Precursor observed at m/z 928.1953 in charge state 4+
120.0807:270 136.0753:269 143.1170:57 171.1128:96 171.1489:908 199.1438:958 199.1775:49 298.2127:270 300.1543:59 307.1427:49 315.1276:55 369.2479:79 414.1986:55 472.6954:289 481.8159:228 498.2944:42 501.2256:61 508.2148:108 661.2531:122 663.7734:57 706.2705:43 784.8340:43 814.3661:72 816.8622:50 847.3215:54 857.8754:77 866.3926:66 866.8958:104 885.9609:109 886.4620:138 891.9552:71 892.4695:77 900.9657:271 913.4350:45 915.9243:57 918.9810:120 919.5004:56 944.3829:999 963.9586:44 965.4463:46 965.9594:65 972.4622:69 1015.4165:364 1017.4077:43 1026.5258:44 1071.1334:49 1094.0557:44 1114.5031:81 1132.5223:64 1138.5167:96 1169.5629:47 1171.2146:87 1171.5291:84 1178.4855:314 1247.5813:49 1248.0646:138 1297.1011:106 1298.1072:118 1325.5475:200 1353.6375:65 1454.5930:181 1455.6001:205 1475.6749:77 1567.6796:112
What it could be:
1) VVVAENFDEIVNNENKDVLIEFYAPWC[Carbamidomethyl]GHC[Carbamidomethyl]K at M+1, 0.85
2) VVVAEN[Deamidated]FDEIVNNENKDVLIEFYAPWC[Carbamidomethyl]GHC[Carbamidomethyl]K, 0.05
Modifications: carbamidomethylation on C27 and carbamidomethylation on C30 | Monoisotopic mass: 3707.7389 Da | Backbone bonds with an ion: 17 of 30 | From protein: Protein disulfide-isomerase A3 (PDIA3, P30101) | Observed mass: 3708.752 Da (M+1 peak)
Peak identities (first sequence):
- 307.1427: y2
- 501.2256: y4
- 661.2531: y5
- 847.3215: y6
- 944.3829: y7
- 472.6954: y7(2+)
- 1015.4165: y8
- 508.2148: y8(2+)
- 1178.4855: y9
- 1325.5475: y10
- 1454.5930: y11
- 1567.6796: y12
- 1297.1011: y21(2+)
- 1353.6375: y22(2+)
- 1475.6749: y24(2+)
- 199.1438: b2
- 298.2127: b3
- 369.2479: b4
- 498.2944: b5
- 171.1489: a2
- 143.1170: internal-VA-CO
- 171.1128: internal-VA
- 300.1543: internal-VAE
- 315.1276: internal-AEN
- 414.1986: internal-VAEN
- 120.0807: imm(F)
- 136.0753: imm(Y)
- 1455.6001: y11 M+1

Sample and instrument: The specimen is from Homo sapiens. Proteolysis was carried out with trypsin. Peptides were fragmented with HCD.